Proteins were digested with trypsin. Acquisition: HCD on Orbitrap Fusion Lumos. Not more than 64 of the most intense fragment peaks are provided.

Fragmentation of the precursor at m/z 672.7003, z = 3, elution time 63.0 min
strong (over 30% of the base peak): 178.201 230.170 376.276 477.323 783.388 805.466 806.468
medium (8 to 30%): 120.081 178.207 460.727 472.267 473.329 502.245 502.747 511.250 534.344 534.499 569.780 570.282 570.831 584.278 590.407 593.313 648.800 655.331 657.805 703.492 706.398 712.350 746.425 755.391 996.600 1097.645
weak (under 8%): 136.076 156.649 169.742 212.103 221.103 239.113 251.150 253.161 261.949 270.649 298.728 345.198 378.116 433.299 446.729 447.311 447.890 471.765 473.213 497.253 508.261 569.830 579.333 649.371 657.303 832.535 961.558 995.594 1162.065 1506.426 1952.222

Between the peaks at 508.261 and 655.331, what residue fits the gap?
The interval measures 147.070 and matches phenylalanine (F), residue mass 147.068.

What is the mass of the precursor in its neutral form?
2015.079 Da, which is the difference m/z − 1.00728 multiplied by 3.

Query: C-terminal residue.
Residue: lysine (K).

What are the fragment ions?
y(1) at 376.28, y(2) at 477.32, y(3) at 590.41, y(4) at 703.49, y(5) at 832.54, y(6) at 995.59, b(1) at 345.20, b(2) at 508.26, b(3) at 655.33, b(4) at 712.35, b(5) at 783.39, b(6)++ at 460.73, b(7)++ at 511.25, b(9)++ at 657.30, b(7)-H2O++ at 502.25, a(5) at 755.39, internal-AHTY at 473.21, imm. F at 120.08, imm. Y at 136.08, cleaved tag at 230.17, b(7)-H2O++ isotope at 502.75, b(9)++ isotope at 657.81

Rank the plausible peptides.
[TMT6plex]-DYFGAHTYELLTK[TMT6plex]
Confidence: very high, 99%
Not ruled out: none

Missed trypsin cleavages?
Zero.

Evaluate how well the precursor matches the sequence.
Using the theoretical m/z of 672.6996, one obtains an error of +1.0 ppm.